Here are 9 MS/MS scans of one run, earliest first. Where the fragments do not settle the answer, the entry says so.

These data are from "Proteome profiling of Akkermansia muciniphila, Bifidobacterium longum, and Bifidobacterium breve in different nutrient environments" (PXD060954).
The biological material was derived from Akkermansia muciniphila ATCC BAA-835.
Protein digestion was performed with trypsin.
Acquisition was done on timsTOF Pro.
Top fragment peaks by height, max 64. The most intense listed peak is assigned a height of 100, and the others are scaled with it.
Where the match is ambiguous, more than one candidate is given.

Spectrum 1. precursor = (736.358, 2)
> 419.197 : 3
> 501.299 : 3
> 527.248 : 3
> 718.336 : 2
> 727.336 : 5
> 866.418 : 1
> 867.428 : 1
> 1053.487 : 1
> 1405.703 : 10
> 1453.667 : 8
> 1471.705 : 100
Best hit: IIYSERDEFGSR [possible]
Observed mass: 1470.701 Da
What each peak is: 866.418 y7

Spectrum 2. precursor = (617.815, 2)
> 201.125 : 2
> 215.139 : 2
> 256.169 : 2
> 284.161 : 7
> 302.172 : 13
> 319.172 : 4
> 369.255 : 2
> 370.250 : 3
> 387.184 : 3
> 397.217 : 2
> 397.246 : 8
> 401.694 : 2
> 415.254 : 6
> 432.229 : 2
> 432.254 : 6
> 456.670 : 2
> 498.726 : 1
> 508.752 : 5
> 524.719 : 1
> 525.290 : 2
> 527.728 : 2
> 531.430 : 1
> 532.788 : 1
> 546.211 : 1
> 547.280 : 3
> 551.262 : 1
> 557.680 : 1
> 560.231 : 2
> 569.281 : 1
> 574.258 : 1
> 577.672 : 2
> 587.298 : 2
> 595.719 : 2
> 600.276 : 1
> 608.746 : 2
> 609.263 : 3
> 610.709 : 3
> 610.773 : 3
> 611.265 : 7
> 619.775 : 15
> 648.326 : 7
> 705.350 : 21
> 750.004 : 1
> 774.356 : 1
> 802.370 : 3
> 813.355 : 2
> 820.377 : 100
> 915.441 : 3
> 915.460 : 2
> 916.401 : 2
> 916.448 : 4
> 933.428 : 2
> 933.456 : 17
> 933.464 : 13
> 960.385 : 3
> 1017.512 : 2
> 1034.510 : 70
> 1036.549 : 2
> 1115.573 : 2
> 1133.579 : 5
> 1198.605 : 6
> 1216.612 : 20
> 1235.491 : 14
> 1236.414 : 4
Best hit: VTTLDVGDATSR [probable]
Modifications: none
Observed mass: 1233.615 Da
What each peak is: 820.377 y8 | 1034.510 y10 | 705.350 y7 | 933.464 y9 | 302.172 b3 | 397.246 b4-H2O | 284.161 b3-H2O | 415.254 b4 | 508.752 y10-H2O++ | 802.370 y8-H2O | 915.460 y9-H2O | 201.125 b2 | 215.139 internal TL

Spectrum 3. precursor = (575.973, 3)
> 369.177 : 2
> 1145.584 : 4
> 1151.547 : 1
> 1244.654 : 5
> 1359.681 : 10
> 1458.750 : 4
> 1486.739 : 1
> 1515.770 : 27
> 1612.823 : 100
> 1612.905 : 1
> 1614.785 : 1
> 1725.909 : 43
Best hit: IPGVDVAGDRETVLER [probable]
Modifications: none
Observed mass: 1724.897 Da
What each peak is: 1612.823 y15 | 1725.909 precursor | 1515.770 y14 | 1359.681 y12 | 1244.654 y11 | 1458.750 y13 | 1145.584 y10 | 369.177 internal PGVD

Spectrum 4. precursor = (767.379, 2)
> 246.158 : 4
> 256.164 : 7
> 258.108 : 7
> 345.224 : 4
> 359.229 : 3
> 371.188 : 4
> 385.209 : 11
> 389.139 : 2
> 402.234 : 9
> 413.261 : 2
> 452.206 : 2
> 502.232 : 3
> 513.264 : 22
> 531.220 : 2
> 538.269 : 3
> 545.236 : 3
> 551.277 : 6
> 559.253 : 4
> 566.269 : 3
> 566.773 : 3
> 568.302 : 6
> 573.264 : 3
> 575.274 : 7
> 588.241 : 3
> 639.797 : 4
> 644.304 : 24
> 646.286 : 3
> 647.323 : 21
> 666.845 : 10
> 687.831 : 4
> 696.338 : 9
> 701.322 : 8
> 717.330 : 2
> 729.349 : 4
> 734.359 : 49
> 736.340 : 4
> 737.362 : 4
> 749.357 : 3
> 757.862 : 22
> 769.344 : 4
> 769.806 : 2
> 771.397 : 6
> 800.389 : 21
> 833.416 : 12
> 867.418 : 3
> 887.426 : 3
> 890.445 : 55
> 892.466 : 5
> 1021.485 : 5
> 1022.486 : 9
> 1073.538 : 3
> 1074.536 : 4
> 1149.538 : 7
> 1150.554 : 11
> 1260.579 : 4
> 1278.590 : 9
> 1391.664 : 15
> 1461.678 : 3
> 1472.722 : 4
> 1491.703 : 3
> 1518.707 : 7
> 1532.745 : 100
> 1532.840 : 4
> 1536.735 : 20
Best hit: AALEQMGVSGNMVAR [confident]
Modifications: none
Observed mass: 1532.743 Da
What each peak is: 890.445 y9 | 734.359 y7 | 644.304 b6 | 513.264 b5 | 647.323 y6 | 800.389 b8 | 1391.664 y13 | 833.416 y8 | 385.209 b4 | 696.338 y13++ | 1278.590 y12 | 701.322 b7 | 575.274 y11++ | 1149.538 y11 | 258.108 internal EQ | 256.164 b3 | 1021.485 y10 | 1260.579 y12-H2O | 371.188 internal LEQ | 345.224 y3 | 639.797 y12++ | 687.831 y13-NH3++ | 246.158 y2 | 502.232 y10-H2O++ | 566.773 y11-NH3++ | 887.426 b9 | 566.269 y11-H2O++ | 717.330 y7-NH3

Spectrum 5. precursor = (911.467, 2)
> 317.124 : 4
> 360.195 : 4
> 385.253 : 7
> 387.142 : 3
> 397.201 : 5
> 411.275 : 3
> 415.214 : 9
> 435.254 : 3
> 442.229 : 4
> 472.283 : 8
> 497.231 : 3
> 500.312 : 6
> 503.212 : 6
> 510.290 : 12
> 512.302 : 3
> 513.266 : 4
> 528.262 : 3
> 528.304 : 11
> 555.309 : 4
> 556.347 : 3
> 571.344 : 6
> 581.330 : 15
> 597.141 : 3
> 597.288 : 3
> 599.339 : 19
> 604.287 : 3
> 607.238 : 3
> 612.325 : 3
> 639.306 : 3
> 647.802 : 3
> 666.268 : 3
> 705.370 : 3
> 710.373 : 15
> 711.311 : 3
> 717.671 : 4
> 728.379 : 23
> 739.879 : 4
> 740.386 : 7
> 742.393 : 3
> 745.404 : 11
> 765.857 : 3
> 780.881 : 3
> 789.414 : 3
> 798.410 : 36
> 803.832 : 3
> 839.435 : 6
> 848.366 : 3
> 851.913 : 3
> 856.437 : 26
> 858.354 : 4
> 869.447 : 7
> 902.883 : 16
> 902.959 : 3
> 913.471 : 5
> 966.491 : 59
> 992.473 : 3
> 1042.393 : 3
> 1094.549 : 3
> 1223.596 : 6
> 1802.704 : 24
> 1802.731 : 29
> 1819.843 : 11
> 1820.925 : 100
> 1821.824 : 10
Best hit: ETLALAEQPAPDNSPIR [confident]
Modifications: none
Observed mass: 1820.919 Da
What each peak is: 966.491 y9 | 798.410 y7 | 856.437 b8 | 728.379 b7 | 599.339 b6 | 710.373 b7-H2O | 581.330 b6-H2O | 510.290 b5-H2O | 528.304 b5 | 415.214 b4 | 472.283 y4 | 869.447 y8 | 385.253 y3 | 740.386 y14++ 13C | 571.344 a6 | 1223.596 y11 | 397.201 b4-H2O | 739.879 y14++ | 442.229 internal LAEQ | 1094.549 y10 | 902.959 precursor-NH3++ | 639.306 y12-NH3++

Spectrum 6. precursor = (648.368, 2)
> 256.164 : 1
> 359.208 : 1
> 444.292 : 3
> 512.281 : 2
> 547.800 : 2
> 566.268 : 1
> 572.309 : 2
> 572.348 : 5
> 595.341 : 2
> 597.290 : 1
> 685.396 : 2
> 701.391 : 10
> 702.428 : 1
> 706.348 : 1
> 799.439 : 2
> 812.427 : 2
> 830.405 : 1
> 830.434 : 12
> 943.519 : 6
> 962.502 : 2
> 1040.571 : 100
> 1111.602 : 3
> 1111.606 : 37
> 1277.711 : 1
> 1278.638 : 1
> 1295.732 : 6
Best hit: ALAPLEEQGVLR [confident]
Modifications: none
Observed mass: 1294.721 Da
What each peak is: 1040.571 y9 | 1111.606 y10 | 830.434 y7 | 701.391 y6 | 943.519 y8 | 1295.732 precursor | 572.348 y5 | 444.292 y4 | 595.341 b6 | 512.281 y9-NH3++ | 547.800 y10-NH3++ | 812.427 y7-H2O | 256.164 b3
Further peaks fit a co-eluting peptide: SFVYNLNVPSR, charge 2, m/z 648.34; its peaks: 572.309 y5 | 685.396 y6 | 799.439 y7 | 962.502 y8

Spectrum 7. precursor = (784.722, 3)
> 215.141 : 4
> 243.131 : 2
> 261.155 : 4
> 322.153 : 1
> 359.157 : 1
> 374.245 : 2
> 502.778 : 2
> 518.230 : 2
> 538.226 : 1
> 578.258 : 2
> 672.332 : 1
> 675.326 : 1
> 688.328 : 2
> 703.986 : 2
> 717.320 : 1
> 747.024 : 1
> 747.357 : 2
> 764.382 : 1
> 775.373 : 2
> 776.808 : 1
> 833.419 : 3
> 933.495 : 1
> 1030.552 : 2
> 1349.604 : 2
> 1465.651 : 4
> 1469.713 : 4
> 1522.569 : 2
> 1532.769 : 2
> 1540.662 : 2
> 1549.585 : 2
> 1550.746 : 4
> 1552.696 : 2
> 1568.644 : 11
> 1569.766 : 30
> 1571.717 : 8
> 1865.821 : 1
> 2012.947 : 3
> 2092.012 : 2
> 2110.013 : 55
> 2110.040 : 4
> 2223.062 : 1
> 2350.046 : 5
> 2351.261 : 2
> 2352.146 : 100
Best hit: IEPHDLDYLDHPQEYIINK [probable]
Modifications: none
Observed mass: 2351.144 Da
What each peak is: 2352.146 precursor | 2110.013 y17 | 215.141 a2 | 261.155 y2 | 2012.947 y16 | 374.245 y3 | 502.778 y8++ | 1532.769 y12 | 2092.012 b17 | 747.357 y18+++ 13C | 578.258 internal PHDLD | 243.131 b2 | 1865.821 b15 | 747.024 y18+++
Further peaks fit a co-eluting peptide: FFENPVVSSAVESR, charge 2, m/z 784.39; its peaks: 538.226 b4 | 833.419 b7 | 933.495 y9 | 1030.552 y10

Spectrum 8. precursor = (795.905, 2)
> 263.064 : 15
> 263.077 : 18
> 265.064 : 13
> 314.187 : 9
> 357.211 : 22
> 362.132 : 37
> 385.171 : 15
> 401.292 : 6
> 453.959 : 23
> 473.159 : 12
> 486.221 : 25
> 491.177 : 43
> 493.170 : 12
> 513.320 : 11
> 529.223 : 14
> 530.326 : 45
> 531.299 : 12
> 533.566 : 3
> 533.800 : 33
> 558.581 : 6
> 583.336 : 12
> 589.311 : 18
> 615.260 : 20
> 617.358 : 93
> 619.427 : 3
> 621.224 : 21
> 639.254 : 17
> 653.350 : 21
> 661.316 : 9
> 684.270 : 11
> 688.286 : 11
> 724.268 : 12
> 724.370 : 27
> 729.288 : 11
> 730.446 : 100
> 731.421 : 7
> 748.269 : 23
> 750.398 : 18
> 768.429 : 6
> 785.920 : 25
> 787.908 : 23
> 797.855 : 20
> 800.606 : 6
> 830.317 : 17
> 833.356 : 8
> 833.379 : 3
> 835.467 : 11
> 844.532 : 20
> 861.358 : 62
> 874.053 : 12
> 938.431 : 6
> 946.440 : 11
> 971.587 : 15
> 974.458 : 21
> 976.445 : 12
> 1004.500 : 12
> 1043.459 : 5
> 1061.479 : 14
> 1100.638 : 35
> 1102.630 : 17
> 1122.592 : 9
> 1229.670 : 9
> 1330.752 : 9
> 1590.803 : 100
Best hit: DM[+15.9949]VEEQLLSEILR [confident]
Modifications: oxidation on M2
Observed mass: 1589.795 Da
What each peak is: 1590.803 precursor | 730.446 y6 | 617.358 y5 | 861.358 b7 | 530.326 y4 | 491.177 b4 | 362.132 b3 | 1100.638 y9 | 486.221 internal VEEQ | 748.269 b6 | 357.211 y6-NH3++ | 974.458 b8 | 971.587 y8 | 1061.479 b9 | 1229.670 y10 | 401.292 y3 | 1043.459 b9-H2O

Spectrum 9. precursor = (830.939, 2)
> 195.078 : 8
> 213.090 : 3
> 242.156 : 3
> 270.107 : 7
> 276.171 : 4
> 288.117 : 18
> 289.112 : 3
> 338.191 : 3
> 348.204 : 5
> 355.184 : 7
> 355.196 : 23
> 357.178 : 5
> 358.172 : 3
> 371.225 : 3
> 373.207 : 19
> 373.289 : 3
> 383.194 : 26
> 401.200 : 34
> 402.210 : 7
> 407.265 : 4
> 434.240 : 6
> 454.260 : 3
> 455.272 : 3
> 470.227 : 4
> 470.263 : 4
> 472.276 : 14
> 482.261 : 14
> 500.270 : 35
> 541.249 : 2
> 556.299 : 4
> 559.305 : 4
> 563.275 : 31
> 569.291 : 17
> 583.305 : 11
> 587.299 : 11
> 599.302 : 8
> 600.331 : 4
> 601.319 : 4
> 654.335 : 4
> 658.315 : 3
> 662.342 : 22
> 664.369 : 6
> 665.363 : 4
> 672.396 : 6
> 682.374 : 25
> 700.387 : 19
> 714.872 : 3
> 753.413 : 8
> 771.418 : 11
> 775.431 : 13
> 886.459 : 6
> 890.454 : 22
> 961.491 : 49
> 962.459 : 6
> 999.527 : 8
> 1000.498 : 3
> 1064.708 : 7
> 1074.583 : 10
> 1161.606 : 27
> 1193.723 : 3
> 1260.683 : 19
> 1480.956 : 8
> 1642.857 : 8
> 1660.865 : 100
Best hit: ETGIVSLADIVESATR [confident]
Modifications: none
Observed mass: 1659.863 Da
What each peak is: 1660.865 precursor | 961.491 y9 | 500.270 b5 | 401.200 b4 | 563.275 y5 | 1161.606 y11 | 383.194 b4-H2O | 682.374 b7-H2O | 662.342 y6 | 890.454 y8 | 1260.683 y12 | 700.387 b7 | 373.207 a4 | 288.117 b3 | 569.291 b6-H2O | 472.276 a5 | 482.261 b5-H2O | 775.431 y7 | 771.418 b8 | 587.299 b6 | 1074.583 y10 | 999.527 b10 | 753.413 b8-H2O | 270.107 b3-H2O | 886.459 b9 | 434.240 y4 | 559.305 a6 | 276.171 y2 | 213.090 b2-H2O | 371.225 internal TGIV